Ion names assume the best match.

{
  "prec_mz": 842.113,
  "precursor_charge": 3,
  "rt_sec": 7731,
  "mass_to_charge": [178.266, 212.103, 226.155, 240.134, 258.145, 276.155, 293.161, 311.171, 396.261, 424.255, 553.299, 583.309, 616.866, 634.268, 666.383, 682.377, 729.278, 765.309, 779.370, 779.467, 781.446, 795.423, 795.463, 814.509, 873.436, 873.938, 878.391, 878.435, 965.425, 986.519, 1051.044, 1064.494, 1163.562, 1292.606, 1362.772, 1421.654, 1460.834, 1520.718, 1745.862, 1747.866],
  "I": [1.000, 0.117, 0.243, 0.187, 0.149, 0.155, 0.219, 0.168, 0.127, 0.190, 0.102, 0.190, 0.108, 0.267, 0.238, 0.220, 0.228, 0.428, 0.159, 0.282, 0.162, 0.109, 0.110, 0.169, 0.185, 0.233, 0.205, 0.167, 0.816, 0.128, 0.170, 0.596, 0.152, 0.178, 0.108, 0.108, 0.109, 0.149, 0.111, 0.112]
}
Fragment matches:
* 276.155 = y2 +EK
* 634.268 = y5 +NED
* 765.309 = y6 +M
* 878.391 = y7 +L
* 965.425 = y8 +S
* 1064.494 = y9 +V
* 1163.562 = y10 +V
* 1292.606 = y11 +E
* 1421.654 = y12 +E
* 1520.718 = y13 +V
* 1745.862 = y15 +PK
* 873.436 = y15^2
* 986.519 = y17^2 +LL
* 1051.044 = y18^2 +E
* 240.134 = b2 +(pyro)-QK
* 311.171 = b3 +A
* 424.255 = b4 +L
* 553.299 = b5 +E
* 666.383 = b6 +L
* 779.467 = b7 +L
* 616.866 = b11^2
* 1460.834 = b13 +EV
* 258.145 = y2-H2O
* 293.161 = b3-H2O
* 396.261 = a4
* 226.155 = int. PK
* 583.309 = int. PKVEE
* 682.377 = int. PKVEEV
* 873.938 = y15^2+i
Hits:
1. (pyro)-QKALELLPKVEEVVSLMNEDEK, 0.99
Elemental formula: C111H186N26O38S; Bonds covered: 16 of 21; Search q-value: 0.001; From protein: Inhibitor of nuclear factor kappa-B kinase subunit beta (IKBKB, O14920); Residues: 620-641; Protein's organism: Homo sapiens; Neutral mass: 2523.317 Da

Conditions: Derived from Homo sapiens. Crosslinking mass spectrometry was used to map how the IKKbeta kinase docks to a peptide from the disordered C-terminal region of IkBalpha that carries a YDDX motif. Monomeric IKKbeta mixed with the IkB peptide was crosslinked with either EDC or BS3, in replicates. Experimental condition: material: recombinant IKKbeta with IkBalpha peptide. Digestion: trypsin. Spectrometer: Orbitrap Fusion Lumos.